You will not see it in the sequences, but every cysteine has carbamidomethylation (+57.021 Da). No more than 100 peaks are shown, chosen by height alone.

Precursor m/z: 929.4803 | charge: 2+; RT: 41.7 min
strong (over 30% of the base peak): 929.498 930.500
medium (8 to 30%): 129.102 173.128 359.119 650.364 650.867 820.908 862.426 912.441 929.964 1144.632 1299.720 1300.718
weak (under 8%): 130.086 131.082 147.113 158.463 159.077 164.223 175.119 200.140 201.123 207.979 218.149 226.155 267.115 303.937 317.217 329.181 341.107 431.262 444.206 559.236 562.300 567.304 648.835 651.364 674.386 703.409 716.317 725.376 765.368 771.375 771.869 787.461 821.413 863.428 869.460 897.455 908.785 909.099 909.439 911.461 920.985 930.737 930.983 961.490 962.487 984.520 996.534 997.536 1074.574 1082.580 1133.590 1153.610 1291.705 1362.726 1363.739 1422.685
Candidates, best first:
- SLQDDPKLVHYMNVAK | secure
Chemical formula: C82H132N22O25S; Precursor mass error: +0.3 ppm; Intensity explained: 40%; From protein: Nebulin (Neb, A0A571BF58); Taxon: Mus musculus; Neutral mass: 1856.946 Da
Matched peaks: 147.11 y1 | 218.15 y2 | 317.22 y3 | 431.26 y4 | 562.30 y5 | 862.43 y7 | 961.49 y8 | 1074.57 y9 | 1299.72 y11 | 650.36 y11++ | 201.12 b2 | 329.18 b3 | 444.21 b4 | 559.24 b5 | 897.46 b8 | 996.53 b9 | 1133.59 b10 | 567.30 b10++ | 648.84 b11++ | 771.38 b13++ | 820.91 b14++ | 129.10 y1-H2O | 130.09 y1-NH3 | 200.14 y2-H2O | 173.13 a2 | 226.16 int. PK | 359.12 int. QDD | 650.87 y11++ isotope | 651.36 y11++ 2nd isotope | 821.41 b14++ isotope | 863.43 y7 isotope | 962.49 y8 isotope | 997.54 b9 isotope | 1300.72 y11 isotope

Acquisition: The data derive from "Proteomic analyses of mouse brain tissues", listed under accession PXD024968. The sample was taken from Mus musculus. Cleavage enzyme: trypsin. Which instrument and fragmentation? Q Exactive HF and HCD.